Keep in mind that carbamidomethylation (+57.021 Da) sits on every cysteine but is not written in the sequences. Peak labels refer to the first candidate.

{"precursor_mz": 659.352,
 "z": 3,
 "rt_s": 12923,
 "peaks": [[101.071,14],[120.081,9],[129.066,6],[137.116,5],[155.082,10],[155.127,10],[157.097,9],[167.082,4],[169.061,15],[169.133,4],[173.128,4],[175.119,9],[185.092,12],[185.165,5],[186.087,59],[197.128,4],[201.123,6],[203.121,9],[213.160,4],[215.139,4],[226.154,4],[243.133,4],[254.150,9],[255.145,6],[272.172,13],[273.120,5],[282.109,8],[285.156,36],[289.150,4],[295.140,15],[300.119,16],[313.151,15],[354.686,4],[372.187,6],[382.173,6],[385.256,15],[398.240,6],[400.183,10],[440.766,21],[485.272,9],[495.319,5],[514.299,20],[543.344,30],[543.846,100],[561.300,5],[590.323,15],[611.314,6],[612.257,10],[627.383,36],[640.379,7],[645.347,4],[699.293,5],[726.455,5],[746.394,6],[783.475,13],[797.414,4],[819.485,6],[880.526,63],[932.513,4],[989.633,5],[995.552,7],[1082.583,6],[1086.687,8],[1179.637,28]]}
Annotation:
mz,ion
175.119,y1
272.172,y2
385.256,y3
514.299,y4
627.383,y5
726.455,y6
783.475,y7
880.526,y8
440.766,y8++
995.552,y9
1082.583,y10
1179.637,y11
590.323,y11++
746.394,y14++
186.087,b2
285.156,b3
398.240,b4
485.272,b5
797.414,b8
255.145,y2-NH3
645.347,y12-H2O++
169.061,b2-NH3
155.082,internal PG
157.097,internal GV
167.082,internal SP-H2O
173.128,internal LS-CO
185.092,internal SP
185.165,internal VL-CO
201.123,internal LS
213.160,internal VL
215.139,internal LE-CO
243.133,internal LE
254.150,internal PGV
282.109,internal PSD-H2O
295.140,internal PSQ-H2O
300.119,internal PSD
313.151,internal PSQ
400.183,internal SPSQ
101.071,imm(Q)
Best candidate: GQVLSPSQPSDPGVLELPR (prob. 99%)
Modifications: none
Elemental formula: C86H142N24O29
Share of listed intensity explained: 67%
Taxon: Homo sapiens

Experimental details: Biological source: Homo sapiens. Conditions of this sample: material: formalin-fixed paraffin-embedded tumor tissue; clinical group: diffuse large B-cell lymphoma; mixed: patient tumor and super-SILAC cell line standard; extract: tryptic peptides, strong anion exchange fractionation. Digest: trypsin. Fragmented by HCD.